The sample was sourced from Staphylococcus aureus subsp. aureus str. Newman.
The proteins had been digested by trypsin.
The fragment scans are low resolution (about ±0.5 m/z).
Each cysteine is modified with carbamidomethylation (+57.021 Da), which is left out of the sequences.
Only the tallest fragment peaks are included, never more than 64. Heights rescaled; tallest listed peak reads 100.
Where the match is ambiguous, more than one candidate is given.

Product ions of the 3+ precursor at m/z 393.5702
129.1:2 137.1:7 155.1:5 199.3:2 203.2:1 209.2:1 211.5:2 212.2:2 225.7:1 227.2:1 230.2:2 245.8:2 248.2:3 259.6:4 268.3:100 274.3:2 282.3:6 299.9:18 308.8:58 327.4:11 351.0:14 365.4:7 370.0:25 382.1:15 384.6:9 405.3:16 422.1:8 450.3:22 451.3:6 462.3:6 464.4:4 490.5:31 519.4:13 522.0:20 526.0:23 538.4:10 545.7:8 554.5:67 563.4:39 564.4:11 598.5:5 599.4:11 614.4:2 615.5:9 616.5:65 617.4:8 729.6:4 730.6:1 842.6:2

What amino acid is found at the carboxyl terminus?
The residue is lysine (K).

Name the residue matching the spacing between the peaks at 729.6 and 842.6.
Taking the difference yields 113.0, in agreement with leucine or isoleucine (L/I), residue mass 113.1.

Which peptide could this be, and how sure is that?
AGAHIIPNNK[+8.0142]K[+8.0142]
Confidence in the match: 99%

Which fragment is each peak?
155.1 is y1+ +K[+8.0142], 405.3 is y3+ +NK[+8.0142], 519.4 is y4+ +N, 616.5 is y5+ +P, 308.8 is y5++, 729.6 is y6+ +I, 365.4 is y6++, 842.6 is y7+ +I, 422.1 is y7++, 490.5 is y8++ +H, 327.4 is y8+++, 526.0 is y9++ +A, 351.0 is y9+++, 554.5 is y10++ +G, 370.0 is y10+++, 129.1 is b2+ +AG, 450.3 is b5+ +AHI, 563.4 is b6+ +I, 282.3 is b6++, 274.3 is y2-NH3+, 599.4 is y5-NH3+, 451.3 is b5+ M+1, 564.4 is b6+ M+1, 617.4 is y5+ M+1, 730.6 is y6+ M+1

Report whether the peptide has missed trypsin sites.
No, none.